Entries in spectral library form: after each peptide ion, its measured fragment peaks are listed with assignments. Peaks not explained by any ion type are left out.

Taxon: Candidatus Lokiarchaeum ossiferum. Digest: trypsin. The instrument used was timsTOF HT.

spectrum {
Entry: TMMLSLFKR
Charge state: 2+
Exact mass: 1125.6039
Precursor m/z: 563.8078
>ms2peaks
[325.70, 3] "y(5)++"
[346.12, 4] "b(3)-H2O+"
[364.13, 3] "b(3)+"
[382.24, 3] "y(6)++"
[438.76, 3] "y(7)-H2O++"
[439.26, 3] "y(7)-H2O++ isotope"
[447.76, 15] "y(7)++"
[450.28, 22] "y(3)+"
[504.28, 3] "y(8)-H2O++"
[513.29, 8] "y(8)++"
[555.30, 6] "p-NH3++"
[650.40, 89] "y(5)+"
[763.48, 61] "y(6)+"
[877.50, 6] "y(7)-NH3+"
[894.52, 100] "y(7)+"
}
How sure: near certain